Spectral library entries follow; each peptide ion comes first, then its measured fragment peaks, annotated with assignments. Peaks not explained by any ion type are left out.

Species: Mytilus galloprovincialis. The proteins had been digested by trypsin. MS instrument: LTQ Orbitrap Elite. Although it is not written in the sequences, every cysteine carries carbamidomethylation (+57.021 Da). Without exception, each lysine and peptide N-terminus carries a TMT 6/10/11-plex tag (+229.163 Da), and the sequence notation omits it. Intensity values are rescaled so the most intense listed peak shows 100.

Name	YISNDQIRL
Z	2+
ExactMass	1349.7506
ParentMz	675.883
Peak m/z & height & ion \\
136.075 & 12.8 & imm Y \\
230.170 & 62.5 & whole tag \\
271.176 & 22.5 & y2-NH3+ \\
365.238 & 15.4 & a1+ \\
393.232 & 27.0 & b1+ \\
506.317 & 43.3 & b2+ \\
529.344 & 58.2 & y4+ \\
593.349 & 26.5 & b3+ \\
707.394 & 29.7 & b4+ \\
822.418 & 100.0 & b5+ \\
845.444 & 37.4 & y7+ \\
950.481 & 45.0 & b6+ \\
958.521 & 42.4 & y8+ \\
Assignment confidence: 99%